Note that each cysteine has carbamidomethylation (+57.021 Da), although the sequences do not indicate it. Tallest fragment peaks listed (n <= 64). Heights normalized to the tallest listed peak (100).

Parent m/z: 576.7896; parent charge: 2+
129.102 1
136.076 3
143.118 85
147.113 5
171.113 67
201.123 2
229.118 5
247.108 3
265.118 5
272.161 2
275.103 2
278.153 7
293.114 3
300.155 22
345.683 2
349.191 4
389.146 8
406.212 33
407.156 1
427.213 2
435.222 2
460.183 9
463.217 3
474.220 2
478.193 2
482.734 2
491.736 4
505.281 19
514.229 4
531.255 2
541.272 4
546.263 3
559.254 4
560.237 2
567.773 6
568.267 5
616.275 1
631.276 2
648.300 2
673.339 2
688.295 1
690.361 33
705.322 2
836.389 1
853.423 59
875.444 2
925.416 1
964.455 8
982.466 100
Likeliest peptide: AVEYNAVGAMK
ID confidence: almost certain, 99%
Lower-ranked matches: none
Intensity explained: 93% | Precursor neutral mass: 1151.565 Da | Residues the ladder does not order: N5-A6
Interpreted peaks: 129.102: y1-H2O, 136.076: immonium Y, 143.118: a2, 147.113: y1, 171.113: b2, 201.123: internal-VE-CO, 229.118: internal-VE, 265.118: internal-EY-CO, 272.161: a3, 275.103: internal-EY-H2O, 278.153: y2, 293.114: internal-EY, 300.155: b3, 345.683: y7++, 349.191: y3, 389.146: internal-EYN-H2O, 406.212: y4, 407.156: internal-EYN, 427.213: y8++, 435.222: a4, 463.217: b4, 478.193: internal-EYNA, 482.734: y9-H2O++, 491.736: y9++, 505.281: y5, 541.272: y10++, 559.254: b5-H2O, 560.237: b5-NH3, 631.276: b6-NH3, 648.300: b6, 673.339: y7-NH3, 690.361: y7, 836.389: y8-NH3, 853.423: y8, 964.455: y9-H2O, 982.466: y9

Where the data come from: Experimental condition: run type: standard. How were the ions fragmented? By HCD. No biological sample was used; the peptides were synthesised.